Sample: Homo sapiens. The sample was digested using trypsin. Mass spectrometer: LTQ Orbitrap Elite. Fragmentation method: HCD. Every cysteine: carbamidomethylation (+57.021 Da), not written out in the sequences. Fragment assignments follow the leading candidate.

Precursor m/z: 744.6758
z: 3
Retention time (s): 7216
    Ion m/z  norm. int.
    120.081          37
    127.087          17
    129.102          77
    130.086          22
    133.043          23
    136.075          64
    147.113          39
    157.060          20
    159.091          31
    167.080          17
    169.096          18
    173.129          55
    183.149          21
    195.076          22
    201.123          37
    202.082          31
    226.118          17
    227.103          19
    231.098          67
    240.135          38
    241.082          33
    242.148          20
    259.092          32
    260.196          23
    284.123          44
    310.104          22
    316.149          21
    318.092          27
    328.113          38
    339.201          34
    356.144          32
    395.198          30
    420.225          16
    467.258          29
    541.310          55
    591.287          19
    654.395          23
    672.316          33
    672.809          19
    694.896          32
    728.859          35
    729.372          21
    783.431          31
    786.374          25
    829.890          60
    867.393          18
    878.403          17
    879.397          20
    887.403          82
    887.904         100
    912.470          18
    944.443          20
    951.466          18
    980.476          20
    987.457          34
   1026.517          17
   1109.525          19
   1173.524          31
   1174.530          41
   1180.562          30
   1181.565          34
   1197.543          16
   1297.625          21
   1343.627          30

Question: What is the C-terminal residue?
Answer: The residue is lysine (K).

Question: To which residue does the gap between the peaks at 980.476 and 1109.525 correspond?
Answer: The gap comes to 129.049. The residue that fits is glutamate (E), residue mass 129.043.

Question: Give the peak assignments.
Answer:
mz,ion
147.113,y1 +K
260.196,y2 +I
420.225,y3 +C
867.393,y6 +RCM
980.476,y7 +L
1109.525,y8 +E
1180.562,y9 +A
1343.627,y10 +Y
672.316,y10^2
728.859,y11^2 +L
786.374,y12^2 +D
829.890,y13^2 +S
887.403,y14^2 +D
987.457,y16^2 +SL
259.092,b2 +EE
129.102,y1-18
130.086,y1-17
878.403,y14-18^2
241.082,b2-18
328.113,b3-18
231.098,a2
316.149,internal-SLD
318.092,internal-DSD
133.043,immonium C(cam)
136.075,immonium Y
887.904,y14^2 M+1
1181.565,y9 M+1

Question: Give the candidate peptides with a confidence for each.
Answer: EESLDSDLYAELRCMCIK
Conf.: confident

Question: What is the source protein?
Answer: Platelet basic protein (PPBP, P02775), residues 50 to 67.

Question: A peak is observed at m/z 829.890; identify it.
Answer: The m/z 829.890 peak is y13^2, meaning the last 13 residues (SDLYAELRCMCIK), charge 2+.

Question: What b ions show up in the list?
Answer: b2.